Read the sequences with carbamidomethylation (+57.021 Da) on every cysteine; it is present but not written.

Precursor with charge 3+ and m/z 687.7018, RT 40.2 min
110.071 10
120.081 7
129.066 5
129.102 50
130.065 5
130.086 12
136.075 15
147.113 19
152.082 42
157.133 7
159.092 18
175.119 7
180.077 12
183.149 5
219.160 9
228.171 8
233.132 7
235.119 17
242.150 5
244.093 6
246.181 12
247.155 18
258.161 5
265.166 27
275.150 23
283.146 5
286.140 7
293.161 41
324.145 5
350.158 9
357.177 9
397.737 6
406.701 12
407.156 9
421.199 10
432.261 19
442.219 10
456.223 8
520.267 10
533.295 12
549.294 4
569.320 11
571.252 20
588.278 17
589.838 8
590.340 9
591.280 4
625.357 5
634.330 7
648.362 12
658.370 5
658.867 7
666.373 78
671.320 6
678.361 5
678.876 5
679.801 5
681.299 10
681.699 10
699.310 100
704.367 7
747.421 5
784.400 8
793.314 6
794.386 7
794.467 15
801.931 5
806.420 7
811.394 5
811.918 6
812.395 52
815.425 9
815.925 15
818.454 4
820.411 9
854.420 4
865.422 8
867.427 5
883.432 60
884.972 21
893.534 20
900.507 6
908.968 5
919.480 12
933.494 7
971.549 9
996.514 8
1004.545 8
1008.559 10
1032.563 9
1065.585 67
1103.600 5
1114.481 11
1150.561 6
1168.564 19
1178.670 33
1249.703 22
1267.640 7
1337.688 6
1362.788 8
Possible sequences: {"(+42.01)-HIYDQLALGDVKPHWVK": "moderate, 80%"}
Assigned peaks: 699.310 [b5]; 666.373 [y5]; 1065.585 [y9]; 883.432 [b7]; 812.395 [b6]; 129.102 [y1-H2O]; 152.082 [a1]; 293.161 [b2]; 1178.670 [y10]; 265.166 [a2]; 275.150 [b2-H2O]; 1249.703 [y11]; 884.972 [y15^2+]; 571.252 [b4]; 893.534 [y7]; 147.113 [y1]; 1168.564 [b10]; 432.261 [y3]; 159.092 [immonium W]; 235.119 [internal PH]; 794.467 [y6]; 136.075 [immonium Y]; 815.925 [b14^2+ iso1]; 406.701 [b6^2+]; 533.295 [y9^2+]; 246.181 [y2]; 130.086 [y1-NH3]; 180.077 [b1]; 569.320 [y4]; 110.071 [immonium H]; 1008.559 [y8]; 421.199 [internal PHW]; 681.699 [prec-H2O^3+]; 442.219 [b7^2+]; 520.267 [internal PHWV]; 681.299 [b5-H2O]; 357.177 [internal DQL]; 407.156 [internal YDQ]; 815.425 [b14^2+]; 350.158 [b5^2+]; 590.340 [y10^2+ iso1]; 456.223 [b3]; 865.422 [b7-H2O]; 784.400 [a6]; 589.838 [y10^2+]; 1362.788 [y12]; 228.171 [y2-H2O]; 996.514 [b8]; 794.386 [b6-H2O]; 286.140 [internal LGD]; 1267.640 [b11]; 806.420 [b14-H2O^2+]; 244.093 [internal DQ]; 1150.561 [b10-H2O]; 397.737 [y6^2+]; 625.357 [y11^2+]; 324.145 [internal HW]; 242.150 [internal QL]; 549.294 [internal KPHW]

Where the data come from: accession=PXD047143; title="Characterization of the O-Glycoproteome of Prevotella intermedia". Organism: Prevotella intermedia ATCC 25611 = DSM 20706. Sample conditions: strain: ATCC 25611. Enzyme: trypsin. Acquisition instrument: Orbitrap Fusion Lumos.